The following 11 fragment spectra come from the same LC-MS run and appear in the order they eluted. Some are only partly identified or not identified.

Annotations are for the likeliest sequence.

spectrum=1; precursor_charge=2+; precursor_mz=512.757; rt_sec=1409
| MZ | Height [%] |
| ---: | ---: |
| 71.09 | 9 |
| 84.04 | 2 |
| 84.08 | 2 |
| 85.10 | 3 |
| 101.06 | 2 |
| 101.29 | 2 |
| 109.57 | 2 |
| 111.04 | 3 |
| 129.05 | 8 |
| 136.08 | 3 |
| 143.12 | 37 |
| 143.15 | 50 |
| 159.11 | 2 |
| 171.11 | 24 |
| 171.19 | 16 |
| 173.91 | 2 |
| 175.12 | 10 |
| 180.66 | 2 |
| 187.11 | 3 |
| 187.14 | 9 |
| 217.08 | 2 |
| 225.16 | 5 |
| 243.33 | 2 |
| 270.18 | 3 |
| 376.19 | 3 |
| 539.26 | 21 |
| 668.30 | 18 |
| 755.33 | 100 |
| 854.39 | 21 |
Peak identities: 175.12 y1; 376.19 y3; 539.26 y4; 668.30 y5; 755.33 y6; 854.39 y7; 171.11 b2; 270.18 b3; 143.12 a2; 159.11 int(VS-CO); 187.11 int(VS); 217.08 int(SE); 84.04 imm(E-H2O); 136.08 imm(Y)
Putative IDs:
* GLVSEYNSR | high, 99%

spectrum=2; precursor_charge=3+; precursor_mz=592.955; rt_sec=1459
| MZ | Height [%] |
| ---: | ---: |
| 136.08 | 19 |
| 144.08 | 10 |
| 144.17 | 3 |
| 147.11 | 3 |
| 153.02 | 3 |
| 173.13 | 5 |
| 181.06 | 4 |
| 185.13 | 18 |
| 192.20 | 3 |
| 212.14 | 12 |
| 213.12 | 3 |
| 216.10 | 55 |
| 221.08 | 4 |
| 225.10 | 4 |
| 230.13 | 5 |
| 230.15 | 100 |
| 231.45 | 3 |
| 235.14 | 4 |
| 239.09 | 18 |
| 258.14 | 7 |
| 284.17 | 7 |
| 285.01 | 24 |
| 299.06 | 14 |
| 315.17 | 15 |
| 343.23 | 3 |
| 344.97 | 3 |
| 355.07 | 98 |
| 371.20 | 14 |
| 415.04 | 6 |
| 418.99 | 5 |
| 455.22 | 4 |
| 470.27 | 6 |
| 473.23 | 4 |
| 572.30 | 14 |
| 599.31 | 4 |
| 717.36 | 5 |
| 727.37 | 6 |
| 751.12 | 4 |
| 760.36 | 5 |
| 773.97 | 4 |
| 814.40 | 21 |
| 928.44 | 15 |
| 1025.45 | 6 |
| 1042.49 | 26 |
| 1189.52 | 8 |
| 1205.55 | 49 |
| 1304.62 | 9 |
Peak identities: 147.11 y1; 284.17 y2; 371.20 y3; 470.27 y4; 599.31 y5; 727.37 y6; 814.40 y7; 928.44 y8; 1042.49 y9; 1205.55 y10; 1304.62 y11; 760.36 y13²⁺; 258.14 b2; 473.23 b4; 572.30 b5; 1025.45 y9-NH3; 455.22 b4-H2O; 717.36 b6-H2O; 230.15 a2; 216.10 int(SQ); 225.10 int(SH); 315.17 int(SQV); 136.08 imm(Y)
Putative IDs:
* [+57.0215]-SISQVYNNSQEVSHK | medium, 75%

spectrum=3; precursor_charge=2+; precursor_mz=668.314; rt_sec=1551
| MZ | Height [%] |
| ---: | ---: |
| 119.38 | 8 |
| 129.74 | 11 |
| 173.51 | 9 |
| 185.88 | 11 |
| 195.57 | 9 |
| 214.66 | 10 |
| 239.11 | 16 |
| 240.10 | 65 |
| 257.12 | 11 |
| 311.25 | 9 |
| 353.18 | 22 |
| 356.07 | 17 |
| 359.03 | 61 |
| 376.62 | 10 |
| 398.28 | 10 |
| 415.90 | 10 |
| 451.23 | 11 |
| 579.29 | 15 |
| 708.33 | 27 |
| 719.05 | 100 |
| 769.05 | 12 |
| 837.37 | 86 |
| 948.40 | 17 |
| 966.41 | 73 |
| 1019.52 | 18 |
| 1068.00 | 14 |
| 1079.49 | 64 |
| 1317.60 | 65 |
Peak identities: 451.23 y3; 579.29 y4; 708.33 y5; 837.37 y6; 966.41 y7; 1079.49 y8; 257.12 b2; 948.40 y7-H2O; 239.11 b2-H2O; 240.10 b2-NH3; 353.18 b3-NH3
Putative IDs:
* QQLEEEQM[+31.9898]LR | fairly high, 85%

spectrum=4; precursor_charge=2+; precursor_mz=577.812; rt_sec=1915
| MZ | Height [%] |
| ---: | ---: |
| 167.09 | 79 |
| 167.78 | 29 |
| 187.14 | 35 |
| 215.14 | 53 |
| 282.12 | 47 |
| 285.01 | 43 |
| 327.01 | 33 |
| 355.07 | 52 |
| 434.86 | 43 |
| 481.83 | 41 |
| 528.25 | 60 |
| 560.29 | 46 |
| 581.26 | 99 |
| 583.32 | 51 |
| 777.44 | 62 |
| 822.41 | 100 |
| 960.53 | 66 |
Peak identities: 960.53 y9; 282.12 b2; 581.26 b5; 822.41 b7; 167.09 a1
Putative IDs:
* H[+57.0215]SALDIQVSK | low, 40%

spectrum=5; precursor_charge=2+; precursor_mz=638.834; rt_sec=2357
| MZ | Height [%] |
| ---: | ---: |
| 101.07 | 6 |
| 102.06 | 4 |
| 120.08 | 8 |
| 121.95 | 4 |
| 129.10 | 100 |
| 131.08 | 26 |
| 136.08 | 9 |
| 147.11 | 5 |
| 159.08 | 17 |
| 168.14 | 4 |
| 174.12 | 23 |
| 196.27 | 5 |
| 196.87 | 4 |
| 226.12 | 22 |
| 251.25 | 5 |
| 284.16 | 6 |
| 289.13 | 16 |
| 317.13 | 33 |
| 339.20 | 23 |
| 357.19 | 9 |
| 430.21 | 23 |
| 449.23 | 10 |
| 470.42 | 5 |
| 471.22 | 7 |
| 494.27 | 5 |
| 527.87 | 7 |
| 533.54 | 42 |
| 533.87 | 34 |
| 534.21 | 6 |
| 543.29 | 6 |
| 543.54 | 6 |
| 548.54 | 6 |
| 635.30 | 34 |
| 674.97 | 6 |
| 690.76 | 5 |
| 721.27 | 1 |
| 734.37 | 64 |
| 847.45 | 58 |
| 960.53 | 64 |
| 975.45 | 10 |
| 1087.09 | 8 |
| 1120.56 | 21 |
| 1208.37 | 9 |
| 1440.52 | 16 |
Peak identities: 147.11 y1; 449.23 y5; 635.30 y7; 734.37 y8; 847.45 y9; 960.53 y10; 1120.56 y11; 317.13 b2; 430.21 b3; 543.29 b4; 129.10 a1; 289.13 a2; 131.08 int(TG-CO); 159.08 int(TG); 102.06 imm(E)
Putative IDs:
* [+57.0215]-VC[+57.0215]IIVGETGSGK | fairly high, 85%

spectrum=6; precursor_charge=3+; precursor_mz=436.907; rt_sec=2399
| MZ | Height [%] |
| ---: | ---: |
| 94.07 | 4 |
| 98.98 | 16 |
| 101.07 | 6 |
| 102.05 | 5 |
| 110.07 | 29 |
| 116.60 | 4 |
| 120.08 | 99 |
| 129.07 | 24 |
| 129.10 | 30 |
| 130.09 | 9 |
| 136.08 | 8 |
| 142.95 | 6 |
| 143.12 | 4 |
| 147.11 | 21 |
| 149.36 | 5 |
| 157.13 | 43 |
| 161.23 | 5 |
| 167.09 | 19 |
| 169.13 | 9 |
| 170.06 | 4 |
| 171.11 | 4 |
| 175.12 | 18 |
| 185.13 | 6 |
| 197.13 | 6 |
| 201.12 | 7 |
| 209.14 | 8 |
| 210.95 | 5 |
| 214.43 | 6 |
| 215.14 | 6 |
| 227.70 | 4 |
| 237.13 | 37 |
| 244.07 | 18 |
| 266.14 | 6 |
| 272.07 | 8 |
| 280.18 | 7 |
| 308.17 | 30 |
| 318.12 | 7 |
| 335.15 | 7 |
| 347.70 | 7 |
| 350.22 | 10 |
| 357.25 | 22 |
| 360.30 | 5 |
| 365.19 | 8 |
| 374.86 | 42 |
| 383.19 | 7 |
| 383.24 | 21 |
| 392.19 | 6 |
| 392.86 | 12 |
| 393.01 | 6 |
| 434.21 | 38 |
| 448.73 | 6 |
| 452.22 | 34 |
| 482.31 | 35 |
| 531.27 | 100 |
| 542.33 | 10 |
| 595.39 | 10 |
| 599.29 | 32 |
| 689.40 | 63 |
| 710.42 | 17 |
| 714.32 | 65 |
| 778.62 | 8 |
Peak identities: 147.11 y1; 383.24 y3; 482.31 y4; 595.39 y5; 710.42 y6; 308.17 b2; 365.19 b3; 452.22 b4; 599.29 b5; 714.32 b6; 129.10 y1-H2O; 130.09 y1-NH3; 434.21 b4-H2O; 167.09 a1; 280.18 a2; 143.12 int(LG-CO); 171.11 int(LG); 209.14 int(VH-CO); 237.13 int(VH); 350.22 int(IVH); 110.07 imm(H); 120.08 imm(F)
Putative IDs:
* H[+57.0215]LGSFDIVHVK | very low, 35%
* [+57.0215]-HLGSFDIVHVK | very low, 35%

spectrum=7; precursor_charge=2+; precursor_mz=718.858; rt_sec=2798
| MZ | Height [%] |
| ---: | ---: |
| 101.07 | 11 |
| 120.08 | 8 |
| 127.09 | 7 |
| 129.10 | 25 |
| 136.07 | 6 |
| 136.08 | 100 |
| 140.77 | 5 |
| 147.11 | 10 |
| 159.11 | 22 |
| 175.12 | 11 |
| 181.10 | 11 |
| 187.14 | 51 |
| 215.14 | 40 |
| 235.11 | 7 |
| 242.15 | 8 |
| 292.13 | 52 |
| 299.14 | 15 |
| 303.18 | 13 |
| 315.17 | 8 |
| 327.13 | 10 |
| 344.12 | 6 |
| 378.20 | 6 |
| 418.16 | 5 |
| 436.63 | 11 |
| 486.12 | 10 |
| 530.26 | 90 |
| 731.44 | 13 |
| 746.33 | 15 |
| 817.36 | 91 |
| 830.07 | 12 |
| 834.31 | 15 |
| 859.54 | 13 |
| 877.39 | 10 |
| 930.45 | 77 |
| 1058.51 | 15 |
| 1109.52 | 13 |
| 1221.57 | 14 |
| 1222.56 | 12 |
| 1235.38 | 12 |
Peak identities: 175.12 y1; 530.26 y4; 746.33 y6; 817.36 y7; 930.45 y8; 1058.51 y9; 1221.57 y10; 215.14 b2; 378.20 b3; 187.14 a2; 242.15 int(QI); 292.13 int(YQ); 101.07 imm(Q); 136.08 imm(Y)
Putative IDs:
* TLYQIATDPEER at M+1 | high, 99%

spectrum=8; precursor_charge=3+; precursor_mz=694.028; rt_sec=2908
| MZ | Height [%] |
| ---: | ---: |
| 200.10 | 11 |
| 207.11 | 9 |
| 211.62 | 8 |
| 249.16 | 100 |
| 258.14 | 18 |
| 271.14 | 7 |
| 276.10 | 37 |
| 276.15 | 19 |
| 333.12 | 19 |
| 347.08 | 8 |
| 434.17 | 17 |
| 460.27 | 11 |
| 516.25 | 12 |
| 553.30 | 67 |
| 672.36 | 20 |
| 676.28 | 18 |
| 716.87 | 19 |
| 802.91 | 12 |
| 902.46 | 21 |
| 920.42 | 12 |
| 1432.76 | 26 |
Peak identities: 276.15 y2; 460.27 y4; 672.36 y6; 716.87 y12²⁺; 802.91 y14²⁺; 902.46 y16²⁺; 258.14 y2-H2O; 249.16 a2; 200.10 int(AQ); 271.14 int(AQA)
Putative IDs:
* IYAQATPLH[+57.0215]ENLPDAIEK | very low, 25%
* IYAQATPLHE[+57.0215]NLPDAIEK | very low, 15%

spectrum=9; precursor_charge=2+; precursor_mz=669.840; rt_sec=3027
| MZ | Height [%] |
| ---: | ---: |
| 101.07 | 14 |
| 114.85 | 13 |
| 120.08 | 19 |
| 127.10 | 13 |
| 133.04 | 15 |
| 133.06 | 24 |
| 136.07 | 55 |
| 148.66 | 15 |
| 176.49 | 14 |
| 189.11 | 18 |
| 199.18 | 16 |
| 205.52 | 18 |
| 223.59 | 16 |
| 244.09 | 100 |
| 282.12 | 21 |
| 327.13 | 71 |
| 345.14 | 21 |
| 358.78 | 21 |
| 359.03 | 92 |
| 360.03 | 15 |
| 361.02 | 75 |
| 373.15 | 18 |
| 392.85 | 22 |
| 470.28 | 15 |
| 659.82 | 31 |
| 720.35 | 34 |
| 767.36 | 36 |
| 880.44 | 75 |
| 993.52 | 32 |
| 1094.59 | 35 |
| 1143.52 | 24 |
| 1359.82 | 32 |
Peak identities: 767.36 y6; 880.44 y7; 993.52 y8; 1094.59 y9; 244.09 b2; 345.14 b3; 327.13 b3-H2O; 101.07 imm(Q); 136.07 imm(Y)
Putative IDs:
* DQTLIDYENVK at M+1 | low, 60%

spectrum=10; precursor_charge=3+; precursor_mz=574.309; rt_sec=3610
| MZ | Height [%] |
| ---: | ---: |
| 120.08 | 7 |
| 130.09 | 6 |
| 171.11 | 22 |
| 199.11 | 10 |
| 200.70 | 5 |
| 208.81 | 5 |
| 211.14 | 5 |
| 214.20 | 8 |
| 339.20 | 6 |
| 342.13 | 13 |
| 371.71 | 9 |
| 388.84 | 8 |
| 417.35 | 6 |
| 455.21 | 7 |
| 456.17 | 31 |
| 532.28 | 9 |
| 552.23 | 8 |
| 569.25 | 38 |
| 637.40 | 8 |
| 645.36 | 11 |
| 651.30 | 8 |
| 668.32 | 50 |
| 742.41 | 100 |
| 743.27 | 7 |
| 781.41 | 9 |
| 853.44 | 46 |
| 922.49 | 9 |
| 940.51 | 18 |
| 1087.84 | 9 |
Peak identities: 532.28 y4; 645.36 y5; 742.41 y6; 371.71 y6²⁺; 940.51 y8; 456.17 b4; 569.25 b5; 668.32 b6; 781.41 b7; 130.09 y1-NH3; 922.49 y8-H2O; 552.23 b5-NH3; 651.30 b6-NH3; 171.11 int(PT-CO); 199.11 int(PT); 211.14 int(IP); 342.13 int(PED); 455.21 int(PEDI)
Putative IDs:
* NPEDIVIPTPIQEQK | high, 99%

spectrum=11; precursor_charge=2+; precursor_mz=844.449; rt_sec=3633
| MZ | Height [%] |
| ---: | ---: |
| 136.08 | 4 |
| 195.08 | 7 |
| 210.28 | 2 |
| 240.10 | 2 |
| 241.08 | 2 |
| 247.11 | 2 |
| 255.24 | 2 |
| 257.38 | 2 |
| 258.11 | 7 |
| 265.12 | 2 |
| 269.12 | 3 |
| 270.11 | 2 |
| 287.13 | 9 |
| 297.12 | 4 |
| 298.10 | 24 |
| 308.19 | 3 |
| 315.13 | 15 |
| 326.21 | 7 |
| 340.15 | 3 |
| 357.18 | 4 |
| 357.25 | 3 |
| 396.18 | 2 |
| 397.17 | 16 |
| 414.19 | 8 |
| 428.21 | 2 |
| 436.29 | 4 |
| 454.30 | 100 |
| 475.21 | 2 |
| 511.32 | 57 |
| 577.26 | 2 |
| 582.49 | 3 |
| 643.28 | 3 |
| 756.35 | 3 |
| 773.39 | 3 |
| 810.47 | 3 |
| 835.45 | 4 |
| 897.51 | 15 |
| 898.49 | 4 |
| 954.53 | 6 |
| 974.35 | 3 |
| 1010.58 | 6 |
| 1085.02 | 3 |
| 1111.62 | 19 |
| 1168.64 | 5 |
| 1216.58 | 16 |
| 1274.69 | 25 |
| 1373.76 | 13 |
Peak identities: 357.25 y3; 454.30 y4; 810.47 y7; 897.51 y8; 1010.58 y9; 1111.62 y10; 1274.69 y11; 1373.76 y12; 315.13 b2; 414.19 b3; 577.26 b4; 436.29 y4-H2O; 297.12 b2-H2O; 298.10 b2-NH3; 396.18 b3-H2O; 397.17 b3-NH3; 773.39 b6-H2O; 1216.58 b10-H2O; 287.13 a2; 835.45 prec-H2O²⁺; 247.11 int(YT-H2O); 265.12 int(YT); 357.18 int(QID); 136.08 imm(Y)
Putative IDs:
* QE[+57.0215]VYTLSQIDPPIK | medium, 70%

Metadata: Material from Paramecium tetraurelia was analysed. The study asks how the Paramecium PiggyMac (Pgm) domesticated transposase and its PgmL partners are targeted during programmed DNA elimination. Proximity labelling proteomes of Pgm and PgmL4a revealed condensin I subunits, and immunoprecipitations of a developmental condensin tested its physical links to the cleavage machinery. Enzyme used for proteolysis: trypsin. For these measurements the instrument was timsTOF Pro 2.